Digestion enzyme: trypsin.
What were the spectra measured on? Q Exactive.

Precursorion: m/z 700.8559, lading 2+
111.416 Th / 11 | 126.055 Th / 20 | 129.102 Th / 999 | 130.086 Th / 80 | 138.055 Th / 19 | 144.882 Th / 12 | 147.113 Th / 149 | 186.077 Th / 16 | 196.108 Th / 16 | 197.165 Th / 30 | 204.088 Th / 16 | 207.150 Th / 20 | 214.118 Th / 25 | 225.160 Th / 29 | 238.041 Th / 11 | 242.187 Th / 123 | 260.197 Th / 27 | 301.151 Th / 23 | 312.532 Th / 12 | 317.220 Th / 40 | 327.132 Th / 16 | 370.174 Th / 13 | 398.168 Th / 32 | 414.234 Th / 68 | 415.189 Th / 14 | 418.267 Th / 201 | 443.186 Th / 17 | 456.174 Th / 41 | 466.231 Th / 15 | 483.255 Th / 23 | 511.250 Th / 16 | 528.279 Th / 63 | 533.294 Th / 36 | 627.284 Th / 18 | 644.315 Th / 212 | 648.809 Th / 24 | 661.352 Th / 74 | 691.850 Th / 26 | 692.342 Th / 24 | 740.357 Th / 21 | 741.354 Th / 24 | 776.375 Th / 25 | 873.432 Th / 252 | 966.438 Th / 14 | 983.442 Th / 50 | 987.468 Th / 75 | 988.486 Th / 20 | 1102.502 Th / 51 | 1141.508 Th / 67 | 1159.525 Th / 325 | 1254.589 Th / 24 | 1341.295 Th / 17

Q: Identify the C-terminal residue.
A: K (lysine).

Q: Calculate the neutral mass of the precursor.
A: A neutral mass of 1399.697 Da follows from (m/z − 1.00728) × 2.

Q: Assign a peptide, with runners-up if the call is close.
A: LKGDNPDQDTGIK
Confidence in the match: 99%
Next best: none close

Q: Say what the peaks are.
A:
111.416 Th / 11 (unassigned) | 126.055 Th / 20 (unassigned) | 129.102 Th / 999 (y1-H2O) | 130.086 Th / 80 (y1-NH3) | 138.055 Th / 19 (unassigned) | 144.882 Th / 12 (unassigned) | 147.113 Th / 149 (y1) | 186.077 Th / 16 (unassigned) | 196.108 Th / 16 (unassigned) | 197.165 Th / 30 (unassigned) | 204.088 Th / 16 (unassigned) | 207.150 Th / 20 (unassigned) | 214.118 Th / 25 (unassigned) | 225.160 Th / 29 (b2-NH3) | 238.041 Th / 11 (unassigned) | 242.187 Th / 123 (b2) | 260.197 Th / 27 (y2) | 301.151 Th / 23 (internal KGD) | 312.532 Th / 12 (unassigned) | 317.220 Th / 40 (y3) | 327.132 Th / 16 (internal DNP) | 370.174 Th / 13 (unassigned) | 398.168 Th / 32 (unassigned) | 414.234 Th / 68 (b4) | 415.189 Th / 14 (unassigned) | 418.267 Th / 201 (y4) | 443.186 Th / 17 (unassigned) | 456.174 Th / 41 (internal PDQD) | 466.231 Th / 15 (unassigned) | 483.255 Th / 23 (unassigned) | 511.250 Th / 16 (b5-NH3) | 528.279 Th / 63 (b5) | 533.294 Th / 36 (y5) | 627.284 Th / 18 (unassigned) | 644.315 Th / 212 (y12++) | 648.809 Th / 24 (unassigned) | 661.352 Th / 74 (y6) | 691.850 Th / 26 (precursor-H2O++) | 692.342 Th / 24 (precursor-NH3++) | 740.357 Th / 21 (b7) | 741.354 Th / 24 (unassigned) | 776.375 Th / 25 (y7) | 873.432 Th / 252 (y8) | 966.438 Th / 14 (unassigned) | 983.442 Th / 50 (b9) | 987.468 Th / 75 (y9) | 988.486 Th / 20 (unassigned) | 1102.502 Th / 51 (y10) | 1141.508 Th / 67 (b11) | 1159.525 Th / 325 (y11) | 1254.589 Th / 24 (b12) | 1341.295 Th / 17 (unassigned)

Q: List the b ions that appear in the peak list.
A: b2, b4, b5, b7, b9, b11 and b12.